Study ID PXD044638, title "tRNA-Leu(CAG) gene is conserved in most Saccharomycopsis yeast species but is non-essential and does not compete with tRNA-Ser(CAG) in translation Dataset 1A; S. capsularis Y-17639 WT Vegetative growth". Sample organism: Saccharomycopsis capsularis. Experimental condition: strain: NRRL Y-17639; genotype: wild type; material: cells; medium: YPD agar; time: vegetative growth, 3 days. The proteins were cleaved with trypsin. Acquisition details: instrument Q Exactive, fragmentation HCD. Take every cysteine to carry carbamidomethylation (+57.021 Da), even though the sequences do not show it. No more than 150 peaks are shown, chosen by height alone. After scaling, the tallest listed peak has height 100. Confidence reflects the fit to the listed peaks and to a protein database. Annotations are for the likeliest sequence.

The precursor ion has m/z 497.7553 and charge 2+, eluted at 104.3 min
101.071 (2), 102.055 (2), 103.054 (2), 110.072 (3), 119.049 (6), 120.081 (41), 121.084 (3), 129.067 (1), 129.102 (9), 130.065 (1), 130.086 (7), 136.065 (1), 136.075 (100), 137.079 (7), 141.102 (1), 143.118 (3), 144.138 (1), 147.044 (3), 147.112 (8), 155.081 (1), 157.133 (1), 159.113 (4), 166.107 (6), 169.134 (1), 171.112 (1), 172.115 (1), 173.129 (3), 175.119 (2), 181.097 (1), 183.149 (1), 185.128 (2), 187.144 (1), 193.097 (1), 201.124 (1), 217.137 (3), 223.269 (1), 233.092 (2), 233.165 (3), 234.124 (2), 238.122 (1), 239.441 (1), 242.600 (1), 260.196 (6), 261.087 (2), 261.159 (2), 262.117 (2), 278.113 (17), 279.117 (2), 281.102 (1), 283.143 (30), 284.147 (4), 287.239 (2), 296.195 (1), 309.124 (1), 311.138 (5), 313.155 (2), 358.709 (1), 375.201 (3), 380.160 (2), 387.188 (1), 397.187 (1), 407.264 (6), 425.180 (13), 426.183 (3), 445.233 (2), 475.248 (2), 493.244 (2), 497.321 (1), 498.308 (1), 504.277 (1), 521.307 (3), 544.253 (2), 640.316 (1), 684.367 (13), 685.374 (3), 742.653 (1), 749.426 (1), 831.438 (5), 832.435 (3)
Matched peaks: 120.08 is F immonium, 121.08 is F immonium 13C, 129.10 is y1-H2O, 130.09 is y1-NH3, 136.08 is Y immonium, 137.08 is Y immonium 13C, 147.11 is y1, 234.12 is internal NF-CO, 260.20 is y2, 261.16 is y4 2+, 262.12 is internal NF, 278.11 is internal YN, 279.12 is internal YN 13C, 283.14 is a2, 284.15 is a2 13C, 311.14 is b2, 375.20 is internal NFL, 407.26 is y3, 425.18 is internal FYN, 426.18 is internal FYN 13C, 504.28 is y4-NH3, 521.31 is y4, 684.37 is y5, 685.37 is y5 13C, 831.44 is y6, 832.44 is y6 13C
First choice: YFYNFLK (secure, 98%)
Theoretical neutral mass: 993.4960 Da; Matched intensity: 76%; Backbone bonds with an ion: 6 of 6; Source protein: Protein CASP (DASC09_021380, A0AAV5QKW3); Residues: 661-667; Stretches of unproven order: none